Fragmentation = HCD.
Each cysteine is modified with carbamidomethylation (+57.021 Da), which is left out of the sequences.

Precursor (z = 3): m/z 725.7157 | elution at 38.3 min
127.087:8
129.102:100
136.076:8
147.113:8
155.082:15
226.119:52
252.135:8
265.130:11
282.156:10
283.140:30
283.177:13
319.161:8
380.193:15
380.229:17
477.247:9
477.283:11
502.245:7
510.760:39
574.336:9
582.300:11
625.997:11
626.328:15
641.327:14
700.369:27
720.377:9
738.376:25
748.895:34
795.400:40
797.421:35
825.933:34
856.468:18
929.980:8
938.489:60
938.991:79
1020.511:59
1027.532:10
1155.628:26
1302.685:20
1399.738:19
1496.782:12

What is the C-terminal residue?
Lysine, i.e. K.

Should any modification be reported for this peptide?
Negative.

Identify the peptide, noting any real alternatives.
1) GNKPQGPPPPGKPQGPPPQGDK - 99%

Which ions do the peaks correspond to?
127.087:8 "int GP-CO"
129.102:100 "y1-H2O"
136.076:8 "n/a"
147.113:8 "y1"
155.082:15 "int GP"
226.119:52 "int PQ"
252.135:8 "int GPP"
265.130:11 "n/a"
282.156:10 "b3-H2O"
283.140:30 "b3-NH3"
283.177:13 "int PGK"
319.161:8 "y3"
380.193:15 "b4-NH3"
380.229:17 "int PPGK"
477.247:9 "b10-NH3 2+"
477.283:11 "int PPPGK"
502.245:7 "y10-NH3 2+"
510.760:39 "y10 2+"
574.336:9 "int PPPPGK"
582.300:11 "b6"
625.997:11 "y19 3+"
626.328:15 "y19 3+ isotope"
641.327:14 "y6"
700.369:27 "y14 2+"
720.377:9 "n/a"
738.376:25 "y7"
748.895:34 "y15 2+"
795.400:40 "y8"
797.421:35 "y16 2+"
825.933:34 "y17 2+"
856.468:18 "n/a"
929.980:8 "y19-NH3 2+"
938.489:60 "y19 2+"
938.991:79 "y19 2+ isotope"
1020.511:59 "y10"
1027.532:10 "b11"
1155.628:26 "b12"
1302.685:20 "y13"
1399.738:19 "y14"
1496.782:12 "y15"